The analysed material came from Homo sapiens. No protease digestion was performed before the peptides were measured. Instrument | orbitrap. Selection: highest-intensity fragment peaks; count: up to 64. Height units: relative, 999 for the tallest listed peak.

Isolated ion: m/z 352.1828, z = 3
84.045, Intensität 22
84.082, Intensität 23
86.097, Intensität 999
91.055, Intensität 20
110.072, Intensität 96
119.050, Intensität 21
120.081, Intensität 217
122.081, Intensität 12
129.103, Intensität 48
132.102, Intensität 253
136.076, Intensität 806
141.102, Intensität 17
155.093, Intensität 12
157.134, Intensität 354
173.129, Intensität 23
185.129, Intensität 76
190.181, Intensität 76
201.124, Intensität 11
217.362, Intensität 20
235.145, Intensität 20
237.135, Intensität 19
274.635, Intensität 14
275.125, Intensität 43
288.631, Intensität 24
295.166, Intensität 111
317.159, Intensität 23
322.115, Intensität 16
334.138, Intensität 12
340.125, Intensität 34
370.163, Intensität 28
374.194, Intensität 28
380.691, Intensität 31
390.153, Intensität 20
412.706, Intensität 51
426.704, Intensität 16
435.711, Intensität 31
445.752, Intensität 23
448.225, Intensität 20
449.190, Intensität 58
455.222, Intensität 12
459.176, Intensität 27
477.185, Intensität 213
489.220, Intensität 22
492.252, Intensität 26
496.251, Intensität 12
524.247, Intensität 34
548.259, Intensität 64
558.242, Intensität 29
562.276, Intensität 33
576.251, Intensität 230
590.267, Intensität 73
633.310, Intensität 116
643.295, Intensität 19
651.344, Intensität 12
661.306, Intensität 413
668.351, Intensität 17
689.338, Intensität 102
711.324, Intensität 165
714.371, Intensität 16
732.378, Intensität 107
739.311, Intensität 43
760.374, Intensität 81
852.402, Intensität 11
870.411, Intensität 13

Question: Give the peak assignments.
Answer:
| m/z | ion |
|---|---|
| 132.102 | y1 |
| 295.166 | y2 |
| 668.351 | y5 |
| 870.411 | y7 |
| 435.711 | y7^2 |
| 492.252 | y8^2 |
| 185.129 | b2 |
| 524.247 | b5 |
| 661.306 | b6 |
| 760.374 | b7 |
| 380.691 | b7^2 |
| 852.402 | y7-18 |
| 426.704 | y7-18^2 |
| 643.295 | b6-18 |
| 157.134 | a2 |
| 496.251 | a5 |
| 633.310 | a6 |
| 732.378 | a7 |
| 173.129 | internal LS-28 |
| 201.124 | internal LS |
| 237.135 | internal HV |
| 275.125 | internal HH |
| 322.115 | internal SDH-18 |
| 340.125 | internal SDH |
| 374.194 | internal HHV |
| 390.153 | internal DHH |
| 477.185 | internal SDHH |
| 489.220 | internal DHHV |
| 86.097 | immonium L/I |
| 110.072 | immonium H |
| 136.076 | immonium Y |

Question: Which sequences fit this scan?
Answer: ALSDHHVYL, 99%

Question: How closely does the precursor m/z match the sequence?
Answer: The calculated value is m/z 352.1821, and the resulting error is +2.1 ppm.